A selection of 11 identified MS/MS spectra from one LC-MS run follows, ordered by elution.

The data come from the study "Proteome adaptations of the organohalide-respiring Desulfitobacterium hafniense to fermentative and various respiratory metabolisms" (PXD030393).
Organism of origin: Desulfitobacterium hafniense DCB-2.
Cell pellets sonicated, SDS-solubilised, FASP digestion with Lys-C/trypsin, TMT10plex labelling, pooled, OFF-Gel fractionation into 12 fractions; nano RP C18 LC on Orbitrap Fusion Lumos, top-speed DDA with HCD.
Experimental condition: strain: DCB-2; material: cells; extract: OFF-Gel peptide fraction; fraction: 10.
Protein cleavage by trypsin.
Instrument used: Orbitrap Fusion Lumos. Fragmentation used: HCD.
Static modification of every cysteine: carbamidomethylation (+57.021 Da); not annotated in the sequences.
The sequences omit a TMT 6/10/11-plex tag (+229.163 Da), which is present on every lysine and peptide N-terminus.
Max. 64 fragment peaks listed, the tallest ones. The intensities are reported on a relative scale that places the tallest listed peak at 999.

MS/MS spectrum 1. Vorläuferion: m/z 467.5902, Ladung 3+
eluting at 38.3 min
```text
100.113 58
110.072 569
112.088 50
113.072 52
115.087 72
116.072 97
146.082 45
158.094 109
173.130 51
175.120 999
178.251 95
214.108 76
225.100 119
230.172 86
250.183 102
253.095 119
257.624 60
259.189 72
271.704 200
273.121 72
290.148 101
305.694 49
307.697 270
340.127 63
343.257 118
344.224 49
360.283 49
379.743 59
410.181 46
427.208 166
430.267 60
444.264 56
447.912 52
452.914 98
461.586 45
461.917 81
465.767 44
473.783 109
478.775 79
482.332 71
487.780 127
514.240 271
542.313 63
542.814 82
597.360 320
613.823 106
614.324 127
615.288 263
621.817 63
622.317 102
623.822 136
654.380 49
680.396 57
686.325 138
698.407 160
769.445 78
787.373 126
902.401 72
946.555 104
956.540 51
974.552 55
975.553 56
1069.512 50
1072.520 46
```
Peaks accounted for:
y1 +R 175.120
y2 +D 290.148
y3 +H 427.208
y3(2+) 214.108
y4 +S 514.240
y4(2+) 257.624
y5 +T 615.288
y6 +A 686.325
y7 +T 787.373
y8 +D 902.401
b1 +I 343.257
b2(2+) +R 250.183
b3(2+) +D 307.697
b6(2+) +TAT 444.264
b7 +S 974.552
b7(2+) 487.780
b9(2+) +HD 613.823
y1-17 158.094
y2-17 273.121
y3-17 410.181
b2-17 482.332
b3-17 597.360
b4-17 698.407
b5-17 769.445
b7-18 956.540
b7-18(2+) 478.775
a7 946.555
p-18(3+) 461.586
p-17(3+) 461.917
internal-SH 225.100
internal-HD 253.095
internal-SHD 340.127
imm(H) 110.072
imm(R-17) 112.088
tag ion 230.172
b9(2+) 13C 614.324
b7 13C 975.553
Rank 1: IRDTATSHDR
Assignment confidence: confident
Share of listed intensity explained: 74%
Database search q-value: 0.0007
Measured neutral mass: 1399.749 Da

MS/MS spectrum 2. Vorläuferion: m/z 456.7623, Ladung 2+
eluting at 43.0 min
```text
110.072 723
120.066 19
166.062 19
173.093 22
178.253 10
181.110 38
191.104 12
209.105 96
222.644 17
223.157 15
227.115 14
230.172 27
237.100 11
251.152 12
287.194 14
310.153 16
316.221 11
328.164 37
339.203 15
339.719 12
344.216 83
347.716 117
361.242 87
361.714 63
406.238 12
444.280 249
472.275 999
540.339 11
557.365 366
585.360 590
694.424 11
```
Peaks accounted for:
y1 +T 120.066
y2 +A 191.104
y3 +H 328.164
b1 +G 287.194
b2 +G 344.216
b3 +Q 472.275
b4 +I 585.360
b5(2+) +H 361.714
y2-18 173.093
y3-18 310.153
a2 316.221
a3 444.280
a4 557.365
internal-HA-28 181.110
internal-HA 209.105
internal-IH-28 223.157
internal-IH 251.152
imm(H) 110.072
tag ion 230.172
Rank 1: GGQIHAT
Assignment confidence: confident
Share of listed intensity explained: 91%
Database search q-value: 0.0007
Measured neutral mass: 911.510 Da

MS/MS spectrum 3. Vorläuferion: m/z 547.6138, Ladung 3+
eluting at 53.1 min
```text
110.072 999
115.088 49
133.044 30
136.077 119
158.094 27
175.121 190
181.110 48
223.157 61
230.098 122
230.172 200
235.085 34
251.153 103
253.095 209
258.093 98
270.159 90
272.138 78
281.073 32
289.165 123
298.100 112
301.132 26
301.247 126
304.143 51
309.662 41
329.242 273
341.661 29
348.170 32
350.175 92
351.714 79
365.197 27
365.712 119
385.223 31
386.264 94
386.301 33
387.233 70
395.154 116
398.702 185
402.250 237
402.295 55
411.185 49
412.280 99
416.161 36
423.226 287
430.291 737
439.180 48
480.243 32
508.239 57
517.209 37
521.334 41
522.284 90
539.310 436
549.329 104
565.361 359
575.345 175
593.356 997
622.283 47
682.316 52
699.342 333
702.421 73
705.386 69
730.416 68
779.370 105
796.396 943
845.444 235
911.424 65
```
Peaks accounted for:
y1 +R 175.121
y2 +N 289.165
y3 +L 402.250
y4 +H 539.310
y4(2+) 270.159
y5 +C 699.342
y5(2+) 350.175
y6 +P 796.396
y6(2+) 398.702
y7 +D 911.424
b1 +V 329.242
b2 +T 430.291
b3 +Y 593.356
b4 +H 730.416
b4(2+) 365.712
b5 +D 845.444
b5(2+) 423.226
y1-17 158.094
y2-17 272.138
y3-17 385.223
y4-17 522.284
y5-17 682.316
y5-17(2+) 341.661
y6-17 779.370
b2-18 412.280
b3-18 575.345
a1 301.247
a2 402.295
a3 565.361
a4 702.421
internal-HL-28 223.157
internal-PC-28 230.098
internal-HL 251.153
internal-HD 253.095
internal-PC 258.093
internal-CH 298.100
internal-YH 301.132
internal-HLN 365.197
internal-PCH 395.154
internal-CHL 411.185
internal-YHD 416.161
internal-PCHL 508.239
internal-TYHD 517.209
internal-PCHLN 622.283
imm(H) 110.072
imm(C(cam)) 133.044
imm(Y) 136.077
tag ion 230.172
Rank 1: VTYHDPCHLNR
Assignment confidence: confident
Share of listed intensity explained: 91%
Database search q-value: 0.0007
Measured neutral mass: 1639.820 Da

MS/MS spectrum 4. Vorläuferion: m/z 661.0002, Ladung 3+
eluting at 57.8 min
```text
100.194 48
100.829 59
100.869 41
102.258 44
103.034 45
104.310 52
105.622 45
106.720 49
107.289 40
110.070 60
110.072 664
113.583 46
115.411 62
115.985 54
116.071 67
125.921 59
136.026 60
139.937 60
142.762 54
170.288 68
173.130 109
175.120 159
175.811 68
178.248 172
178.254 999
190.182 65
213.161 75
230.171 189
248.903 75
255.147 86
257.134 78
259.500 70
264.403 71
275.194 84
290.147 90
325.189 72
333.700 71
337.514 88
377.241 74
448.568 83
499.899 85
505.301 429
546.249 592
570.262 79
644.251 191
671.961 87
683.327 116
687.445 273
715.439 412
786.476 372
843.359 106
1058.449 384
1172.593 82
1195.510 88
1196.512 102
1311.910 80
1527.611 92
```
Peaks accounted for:
y1 +R 175.120
y2 +D 290.147
y6 683.327
y7 +C 843.359
y9 +SQ 1058.449
y10 +H 1195.510
b1 +F 377.241
b3 +AG 505.301
b5 +PL 715.439
b6 +A 786.476
a5 687.445
imm(H) 110.072
tag ion 230.171
y10 13C 1196.512
Rank 1: FAGPLAHSQCGHAQDR
Assignment confidence: confident
Share of listed intensity explained: 43%
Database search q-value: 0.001
Measured neutral mass: 1979.979 Da

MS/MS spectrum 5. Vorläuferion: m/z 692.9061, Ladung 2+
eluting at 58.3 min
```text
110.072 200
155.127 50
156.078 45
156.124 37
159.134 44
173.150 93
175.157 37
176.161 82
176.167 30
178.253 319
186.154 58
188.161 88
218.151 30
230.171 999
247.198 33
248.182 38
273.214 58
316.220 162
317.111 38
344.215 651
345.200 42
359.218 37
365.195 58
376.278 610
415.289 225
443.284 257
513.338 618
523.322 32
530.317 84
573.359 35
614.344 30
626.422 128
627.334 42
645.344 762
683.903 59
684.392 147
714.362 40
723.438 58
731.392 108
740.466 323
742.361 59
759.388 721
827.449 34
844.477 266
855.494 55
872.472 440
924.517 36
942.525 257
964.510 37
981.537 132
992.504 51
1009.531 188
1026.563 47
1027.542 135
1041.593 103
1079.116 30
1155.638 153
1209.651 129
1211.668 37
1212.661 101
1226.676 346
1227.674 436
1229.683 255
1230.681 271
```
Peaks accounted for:
y1 +K 376.278
y2 +H 513.338
y3 +L 626.422
y4 +N 740.466
y5 +D 855.494
y6 +S 942.525
y7 +V 1041.593
b1 +N 344.215
b2 +V 443.284
b3 +S 530.317
b4 +D 645.344
b5 +N 759.388
b6 +L 872.472
b7 +H 1009.531
y4-17 723.438
y6-18 924.517
b4-18 627.334
b5-17 742.361
b7-17 992.504
a1 316.220
a2 415.289
a5 731.392
a6 844.477
a7 981.537
p-18(2+) 683.903
p-17(2+) 684.392
internal-SDN 317.111
internal-NLH 365.195
imm(H) 110.072
tag ion 230.171
Rank 1: NVSDNLHK
Assignment confidence: confident
Share of listed intensity explained: 71%
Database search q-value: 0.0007
Measured neutral mass: 1383.798 Da

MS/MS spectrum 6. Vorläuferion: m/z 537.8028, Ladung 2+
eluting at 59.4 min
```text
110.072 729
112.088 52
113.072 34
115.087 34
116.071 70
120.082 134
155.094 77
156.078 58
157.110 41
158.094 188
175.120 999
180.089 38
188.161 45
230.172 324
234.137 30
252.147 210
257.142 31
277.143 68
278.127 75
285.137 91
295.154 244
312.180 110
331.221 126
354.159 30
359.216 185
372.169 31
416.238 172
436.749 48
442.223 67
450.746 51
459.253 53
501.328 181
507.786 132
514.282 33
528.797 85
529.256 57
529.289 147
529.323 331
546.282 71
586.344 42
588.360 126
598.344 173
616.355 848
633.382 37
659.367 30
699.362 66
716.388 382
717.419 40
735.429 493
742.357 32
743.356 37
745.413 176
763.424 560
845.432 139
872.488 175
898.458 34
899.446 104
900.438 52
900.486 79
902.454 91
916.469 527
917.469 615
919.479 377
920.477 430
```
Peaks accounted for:
y1 +R 175.120
y2 +H 312.180
y3 +F 459.253
y4 +S 546.282
y5 +L 659.367
y6 +G 716.388
b1 +E 359.216
b2 +G 416.238
b3 +L 529.323
b4 +S 616.355
b5 +F 763.424
b6 +H 900.486
b6(2+) 450.746
y1-18 157.110
y1-17 158.094
y2-17 295.154
y3-17 442.223
y4-17 529.256
y6-17 699.362
b4-18 598.344
b5-18 745.413
a1 331.221
a3 501.328
a4 588.360
a5 735.429
a6 872.488
p-18(2+) 528.797
p-17(2+) 529.289
internal-FH-28 257.142
internal-FH 285.137
internal-SFH-18 354.159
internal-SFH 372.169
imm(H) 110.072
imm(R-17) 112.088
imm(F) 120.082
tag ion 230.172
Rank 1: EGLSFHR
Assignment confidence: confident
Share of listed intensity explained: 69%
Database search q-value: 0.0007
Measured neutral mass: 1073.591 Da

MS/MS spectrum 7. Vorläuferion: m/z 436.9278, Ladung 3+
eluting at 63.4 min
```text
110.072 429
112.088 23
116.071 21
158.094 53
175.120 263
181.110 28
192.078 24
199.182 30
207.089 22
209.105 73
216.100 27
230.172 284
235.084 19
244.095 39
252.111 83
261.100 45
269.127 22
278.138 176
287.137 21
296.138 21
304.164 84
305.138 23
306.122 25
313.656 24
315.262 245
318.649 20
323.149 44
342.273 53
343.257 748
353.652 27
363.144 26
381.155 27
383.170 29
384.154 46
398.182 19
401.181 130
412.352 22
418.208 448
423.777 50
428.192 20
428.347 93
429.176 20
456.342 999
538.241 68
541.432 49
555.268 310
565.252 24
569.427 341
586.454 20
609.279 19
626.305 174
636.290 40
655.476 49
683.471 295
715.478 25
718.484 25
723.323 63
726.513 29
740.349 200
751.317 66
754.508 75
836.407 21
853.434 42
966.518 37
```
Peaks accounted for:
y1 +R 175.120
y2 +E 304.164
y3 +N 418.208
y4 +H 555.268
y4(2+) 278.138
y5 +A 626.305
y5(2+) 313.656
y6 +N 740.349
y7 +I 853.434
y8 +L 966.518
b1 +I 343.257
b2 +L 456.342
b3 +I 569.427
b4 +N 683.471
b5 +A 754.508
y1-17 158.094
y2-17 287.137
y3-17 401.181
y4-17 538.241
y5-17 609.279
y6-17 723.323
y7-17 836.407
a1 315.262
a2 428.347
a3 541.432
a4 655.476
a5 726.513
internal-AH-28 181.110
internal-AH 209.105
internal-NE-28 216.100
internal-NE 244.095
internal-HN 252.111
internal-NAH 323.149
internal-HNE-18 363.144
internal-HNE 381.155
imm(H) 110.072
imm(R-17) 112.088
tag ion 230.172
Rank 1: ILINAHNER
Assignment confidence: confident
Share of listed intensity explained: 89%
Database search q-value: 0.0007
Measured neutral mass: 1307.762 Da

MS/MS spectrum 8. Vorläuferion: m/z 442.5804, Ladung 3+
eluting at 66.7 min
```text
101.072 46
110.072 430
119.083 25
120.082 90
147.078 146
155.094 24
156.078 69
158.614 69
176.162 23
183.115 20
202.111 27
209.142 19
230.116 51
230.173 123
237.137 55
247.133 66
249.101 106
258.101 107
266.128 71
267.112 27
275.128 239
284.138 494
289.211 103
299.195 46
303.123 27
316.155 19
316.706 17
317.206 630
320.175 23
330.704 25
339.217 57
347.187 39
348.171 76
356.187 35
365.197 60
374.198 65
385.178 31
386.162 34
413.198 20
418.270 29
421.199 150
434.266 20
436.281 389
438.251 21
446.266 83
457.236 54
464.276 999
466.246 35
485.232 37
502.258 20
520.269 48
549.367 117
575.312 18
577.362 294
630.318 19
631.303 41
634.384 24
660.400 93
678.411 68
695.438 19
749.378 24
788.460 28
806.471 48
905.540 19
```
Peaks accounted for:
y1 +Q 147.078
y2 +H 284.138
y3 +H 421.199
y4 +V 520.269
y6 +TQ 749.378
b1 +S 317.206
b2 +F 464.276
b3 +L 577.362
b4 +T 678.411
b5 +Q 806.471
b6 +V 905.540
y2-18 266.128
y2-17 267.112
y4-18 502.258
y5-17 631.303
y5-17(2+) 316.155
b2-18 446.266
b4-18 660.400
b5-18 788.460
a1 289.211
a2 436.281
a3 549.367
internal-VH-28 209.142
internal-TQ 230.116
internal-VH 237.137
internal-HH-28 247.133
internal-HH 275.128
internal-QVH 365.197
internal-VHH 374.198
internal-TQVH 466.246
imm(Q) 101.072
imm(H) 110.072
imm(F) 120.082
tag ion 230.173
Rank 1: SFLTQVHHQ
Assignment confidence: confident
Share of listed intensity explained: 82%
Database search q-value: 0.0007
Measured neutral mass: 1324.719 Da

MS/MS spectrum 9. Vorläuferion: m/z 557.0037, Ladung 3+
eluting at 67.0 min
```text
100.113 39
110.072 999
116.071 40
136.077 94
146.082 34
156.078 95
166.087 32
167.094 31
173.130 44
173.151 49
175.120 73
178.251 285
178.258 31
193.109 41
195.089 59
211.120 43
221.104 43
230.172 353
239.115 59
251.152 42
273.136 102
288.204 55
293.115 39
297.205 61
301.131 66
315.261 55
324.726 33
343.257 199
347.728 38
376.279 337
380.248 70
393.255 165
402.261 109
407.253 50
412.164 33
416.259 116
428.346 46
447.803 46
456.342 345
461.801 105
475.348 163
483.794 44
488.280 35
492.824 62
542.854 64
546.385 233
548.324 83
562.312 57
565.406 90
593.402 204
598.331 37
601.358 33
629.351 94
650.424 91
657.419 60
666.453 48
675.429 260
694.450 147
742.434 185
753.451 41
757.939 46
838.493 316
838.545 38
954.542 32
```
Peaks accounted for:
y1 +K 376.279
y2 +V 475.348
y3 +A 546.385
y4 +E 675.429
y5 +Y 838.493
y6(2+) +H 488.280
b1 +L 343.257
b2 +L 456.342
b3 +H 593.402
b3(2+) 297.205
b4 +T 694.450
b4(2+) 347.728
b5(2+) +H 416.259
b7(2+) +YE 562.312
y4-18 657.419
y8-18(2+) 598.331
b5-18(2+) 407.253
a1 315.261
a2 428.346
a3 565.406
a4 666.453
internal-HT-28 211.120
internal-HT-18 221.104
internal-HT 239.115
internal-LH 251.152
internal-HY-28 273.136
internal-YE 293.115
internal-HY 301.131
imm(H) 110.072
imm(Y) 136.077
tag ion 230.172
Rank 1: LLHTHYEAVK
Assignment confidence: confident
Share of listed intensity explained: 67%
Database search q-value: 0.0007
Measured neutral mass: 1667.989 Da

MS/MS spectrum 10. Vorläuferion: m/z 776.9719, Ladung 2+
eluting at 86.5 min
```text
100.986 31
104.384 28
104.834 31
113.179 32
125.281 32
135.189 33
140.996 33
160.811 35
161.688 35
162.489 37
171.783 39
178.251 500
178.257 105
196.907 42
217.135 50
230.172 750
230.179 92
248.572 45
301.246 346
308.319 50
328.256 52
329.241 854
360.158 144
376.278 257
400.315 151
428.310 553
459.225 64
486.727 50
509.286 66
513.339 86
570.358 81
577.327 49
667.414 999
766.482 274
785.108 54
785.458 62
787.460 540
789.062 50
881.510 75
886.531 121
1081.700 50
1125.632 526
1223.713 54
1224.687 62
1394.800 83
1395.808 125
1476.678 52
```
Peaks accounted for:
y1 +K 376.278
y2 +H 513.339
y3 +G 570.358
y4 +P 667.414
y5 +V 766.482
y6 +D 881.510
y8 +PF 1125.632
b1 +V 329.241
b2 +V 428.310
b5 +PFD 787.460
b6 +V 886.531
a1 301.246
a2 400.315
internal-PFD 360.158
internal-VPFD 459.225
tag ion 230.172
Rank 1: VVPFDVPGHK
Assignment confidence: confident
Share of listed intensity explained: 74%
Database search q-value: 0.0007
Measured neutral mass: 1551.929 Da

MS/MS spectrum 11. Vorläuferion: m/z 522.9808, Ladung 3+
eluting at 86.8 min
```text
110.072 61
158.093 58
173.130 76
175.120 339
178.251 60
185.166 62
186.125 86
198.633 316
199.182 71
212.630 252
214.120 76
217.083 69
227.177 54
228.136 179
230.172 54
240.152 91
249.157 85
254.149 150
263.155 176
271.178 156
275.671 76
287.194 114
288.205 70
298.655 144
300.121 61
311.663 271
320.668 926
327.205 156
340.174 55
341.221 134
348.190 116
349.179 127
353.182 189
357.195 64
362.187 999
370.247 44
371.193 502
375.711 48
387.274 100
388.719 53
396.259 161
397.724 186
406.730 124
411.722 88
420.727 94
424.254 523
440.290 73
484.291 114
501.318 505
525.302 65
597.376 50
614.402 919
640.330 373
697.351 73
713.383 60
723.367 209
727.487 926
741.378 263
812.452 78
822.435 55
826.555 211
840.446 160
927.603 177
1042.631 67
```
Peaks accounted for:
y1 +R 175.120
y2 +L 288.205
y3 +V 387.274
y4 +N 501.318
y5 +L 614.402
y6 +I 727.487
y7 +V 826.555
y8 +T 927.603
y9 +D 1042.631
b1 +G 287.194
b2 +H 424.254
b2(2+) 212.630
b3 +T 525.302
b3(2+) 263.155
b4 +D 640.330
b4(2+) 320.668
b5 +T 741.378
b5(2+) 371.193
b6 +V 840.446
b6(2+) 420.727
y1-17 158.093
y2-17 271.178
y3-17 370.247
y4-17 484.291
y5-17 597.376
b3-18(2+) 254.149
b4-18(2+) 311.663
b5-18 723.367
b5-18(2+) 362.187
b6-18 822.435
b6-18(2+) 411.722
a2 396.259
a5 713.383
a6 812.452
internal-NV-28 186.125
internal-IL-28 199.182
internal-NV 214.120
internal-TD 217.083
internal-IL 227.177
internal-LN 228.136
internal-LNV 327.205
internal-ILN 341.221
internal-VILN 440.290
imm(H) 110.072
tag ion 230.172
Rank 1: GHTDTVILNVLR
Assignment confidence: confident
Share of listed intensity explained: 84%
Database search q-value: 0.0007
Measured neutral mass: 1565.921 Da